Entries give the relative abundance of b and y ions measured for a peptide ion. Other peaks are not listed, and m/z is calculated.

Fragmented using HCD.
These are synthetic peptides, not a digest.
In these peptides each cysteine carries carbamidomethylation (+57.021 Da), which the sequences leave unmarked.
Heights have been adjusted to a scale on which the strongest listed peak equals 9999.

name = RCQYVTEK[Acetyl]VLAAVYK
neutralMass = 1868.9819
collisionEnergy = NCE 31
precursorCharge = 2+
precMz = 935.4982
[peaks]
147.113, 3200 y1
310.176, 7001 y2
409.245, 1800 y3
480.282, 2800 y4
551.319, 1000 y5
554.266, 8100 b8++
603.800, 9999 b9++
660.342, 5097 b10++
695.861, 6000 b11++
707.329, 2500 b5
731.380, 1700 b12++
937.420, 2300 b7
1107.525, 3501 b8
1206.594, 5698 b9
1319.678, 2199 b10
1390.715, 2400 b11
1461.752, 4099 b12
1560.820, 4099 b13
END

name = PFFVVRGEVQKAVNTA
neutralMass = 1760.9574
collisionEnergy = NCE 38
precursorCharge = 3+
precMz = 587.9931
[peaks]
191.103, 4499 y2
245.128, 9999 b2
305.146, 800 y3
392.197, 2700 b3
466.753, 1200 b8++
480.261, 400 y9++
491.265, 500 b4
580.317, 1700 b10++
586.823, 600 y11++
603.346, 1200 y6
636.357, 1800 y12++
644.364, 900 b11++
679.883, 2400 b12++
685.891, 800 y13++
729.417, 900 b13++
731.405, 700 y7
759.425, 2600 y14++
832.960, 1300 y15++
1031.567, 1300 b9
1159.626, 1999 b10
END

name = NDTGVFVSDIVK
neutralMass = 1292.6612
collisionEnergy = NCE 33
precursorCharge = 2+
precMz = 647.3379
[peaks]
147.113, 1899 y1
230.077, 5698 b2
246.181, 1899 y2
331.125, 1400 b3
359.265, 1300 y3
388.146, 1600 b4
404.234, 200 y7++
474.292, 1000 y4
487.215, 800 b5
561.324, 4399 y5
660.393, 3501 y6
807.461, 9999 y7
906.529, 1800 y8
963.551, 4699 y9
1064.599, 3000 y10
1179.626, 400 y11
END

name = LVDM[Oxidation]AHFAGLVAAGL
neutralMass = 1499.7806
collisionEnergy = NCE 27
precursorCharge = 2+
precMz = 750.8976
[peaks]
132.102, 3501 y1
189.123, 9501 y2
213.160, 1200 b2
260.160, 5898 y3
328.187, 400 b3
331.198, 4399 y4
430.266, 1200 y5
475.222, 100 b4
479.726, 2300 b9++
536.268, 9799 b10++
546.259, 200 b5
585.802, 9999 b11++
621.321, 6801 b12++
656.840, 1100 b13++
683.318, 700 b6
685.350, 700 b14++
830.387, 900 b7
901.424, 1400 b8
958.445, 2900 b9
1071.529, 9198 b10
1170.598, 5800 b11
1241.635, 4099 b12
1288.635, 300 y13
1312.672, 900 b13
1369.693, 700 b14
END

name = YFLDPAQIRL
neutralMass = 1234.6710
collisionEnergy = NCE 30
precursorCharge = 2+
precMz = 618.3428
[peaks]
132.102, 600 y1
288.203, 300 y2
311.139, 5097 b2
349.221, 1500 y6++
401.287, 400 y3
406.735, 200 y7++
424.223, 300 b3
529.346, 200 y4
539.250, 600 b4
600.383, 400 y5
697.436, 9999 y6
812.462, 3100 y7
925.547, 4299 y8
1072.615, 500 y9
END

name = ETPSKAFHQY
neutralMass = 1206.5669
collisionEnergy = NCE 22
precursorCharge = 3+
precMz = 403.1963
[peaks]
182.081, 200 y1
231.098, 300 b2
310.140, 300 y2
397.203, 400 y6++
440.719, 1200 y7++
447.199, 200 y3
489.246, 9999 y8++
539.769, 200 y9++
594.267, 200 y4
665.304, 400 y5
793.399, 200 y6
880.431, 300 y7
END

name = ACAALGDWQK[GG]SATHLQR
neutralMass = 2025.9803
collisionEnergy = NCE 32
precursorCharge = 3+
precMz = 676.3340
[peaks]
175.119, 3798 y1
232.075, 6298 b2
303.112, 7099 b3
303.178, 1999 y2
374.149, 1899 b4
416.262, 2300 y3
527.791, 1000 y8++
553.320, 3100 y4
608.282, 600 b10++
654.368, 3601 y5
684.860, 3200 y10++
725.405, 2700 y6
742.374, 2199 y11++
770.884, 8100 y12++
812.437, 9999 y7
827.426, 6401 y13++
862.945, 4299 y14++
898.464, 6401 y15++
1054.575, 5000 y8
1182.634, 1899 y9
1368.713, 1200 y10
END

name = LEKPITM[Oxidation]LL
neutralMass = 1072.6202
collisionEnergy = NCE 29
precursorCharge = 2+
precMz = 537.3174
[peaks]
132.102, 1300 y1
243.134, 6498 b2
245.186, 7001 y2
415.228, 8500 b7++
581.366, 1700 b5
703.406, 2500 y6
829.449, 9999 b7
831.501, 5600 y7
942.533, 3200 b8
960.543, 1999 y8
END

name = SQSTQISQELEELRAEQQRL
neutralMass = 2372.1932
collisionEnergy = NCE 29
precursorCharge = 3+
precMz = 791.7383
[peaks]
132.102, 400 y1
216.098, 4599 b2
303.130, 900 b3
404.178, 200 b4
507.296, 400 y8++
532.236, 400 b5
544.320, 500 y4
571.817, 700 y9++
636.339, 600 y10++
645.320, 300 b6
692.881, 1000 y11++
744.400, 200 y6
757.402, 1100 y12++
821.431, 1000 y13++
864.947, 9999 y14++
921.489, 5698 y15++
979.477, 300 b17++
985.519, 3899 y16++
1036.043, 3200 y17++
1079.559, 9599 y18++
1121.557, 200 b19++
END

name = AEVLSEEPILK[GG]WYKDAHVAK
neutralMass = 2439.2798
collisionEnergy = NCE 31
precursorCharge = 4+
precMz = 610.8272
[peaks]
147.113, 600 y1
201.087, 5800 b2
218.150, 400 y2
300.155, 2300 b3
317.218, 400 y3
413.239, 500 b4
500.271, 300 b5
525.314, 600 y5
559.293, 600 y9++
561.651, 3401 y13+++
629.314, 300 b6
640.341, 600 y6
676.690, 500 y16+++
680.362, 1600 y10++
714.385, 700 y17+++
736.904, 3100 y11++
747.407, 300 y18+++
758.357, 300 b7
768.436, 300 y7
793.446, 1300 y12++
841.972, 9999 y13++
906.494, 2500 y14++
931.500, 500 y8
971.015, 1500 y15++
1014.531, 4899 y16++
1071.073, 400 y17++
1117.579, 600 y9
END

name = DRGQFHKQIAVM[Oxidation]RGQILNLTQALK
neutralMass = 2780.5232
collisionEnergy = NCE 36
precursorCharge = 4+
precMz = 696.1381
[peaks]
147.113, 8300 y1
230.150, 200 y4++
260.197, 3899 y2
272.135, 500 b2
331.234, 1999 y3
371.175, 1100 b6++
435.222, 9999 b7++
457.215, 1300 b4
459.293, 700 y4
499.252, 9198 b8++
547.619, 200 b14+++
555.794, 2600 b9++
560.340, 1000 y5
590.306, 1200 b15+++
591.312, 1500 b10++
604.284, 3300 b5
628.000, 1800 b16+++
640.847, 700 b11++
665.695, 1999 b17+++
673.424, 500 y6
681.070, 600 y18+++
703.709, 5000 b18+++
714.364, 900 b12++
741.343, 4599 b6
751.430, 300 y13++
775.087, 800 b20+++
787.467, 1100 y7
792.415, 500 b13++
800.964, 400 y14++
836.482, 1300 y15++
837.472, 600 y22+++
841.452, 1000 b22+++
869.438, 700 b7
893.024, 1200 y16++
900.551, 500 y8
941.497, 600 b16++
957.054, 1300 y17++
998.039, 400 b17++
1055.060, 700 b18++
1111.602, 400 b19++
END

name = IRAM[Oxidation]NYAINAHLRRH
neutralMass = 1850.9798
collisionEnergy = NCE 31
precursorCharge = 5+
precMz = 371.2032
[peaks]
156.077, 2400 y1
171.118, 200 b3++
240.146, 200 y5+++
244.636, 200 b4++
270.192, 1400 b2
291.185, 1100 y4++
301.658, 100 b5++
312.178, 300 y2
339.534, 100 y8+++
341.230, 1700 b3
359.715, 700 y5++
363.213, 100 y9+++
383.189, 100 b6++
395.233, 1600 y6++
452.255, 9999 y7++
488.265, 1500 b4
508.797, 4599 y8++
514.277, 400 b13+++
544.315, 2900 y9++
602.308, 1800 b5
625.847, 300 y10++
756.386, 200 y12++
765.371, 100 b6
836.408, 200 b7
END

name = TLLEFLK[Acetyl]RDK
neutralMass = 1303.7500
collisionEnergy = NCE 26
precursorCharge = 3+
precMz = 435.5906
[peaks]
147.113, 100 y1
215.139, 1300 b2
351.219, 100 y5++
418.241, 100 y3
424.753, 1300 y6++
489.274, 1500 y7++
545.816, 9999 y8++
588.346, 400 y4
602.358, 1400 y9++
701.430, 400 y5
848.499, 900 y6
977.541, 200 y7
END

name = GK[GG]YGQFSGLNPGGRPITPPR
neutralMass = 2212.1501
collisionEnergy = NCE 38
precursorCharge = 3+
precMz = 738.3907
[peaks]
175.119, 3000 y1
272.172, 700 y2
300.167, 3501 b2
369.224, 4299 y3
463.230, 2600 b3
470.272, 1300 y4
475.780, 200 y9++
520.251, 200 b4
524.307, 4299 y10++
581.328, 1400 y11++
637.870, 600 y12++
648.310, 400 b5
666.381, 3401 y13++
680.409, 5097 y6
709.897, 6000 y14++
783.431, 7099 y15++
847.460, 2300 y16++
875.971, 9999 y17++
957.503, 9398 y18++
1047.606, 600 y10
1161.649, 300 y11
END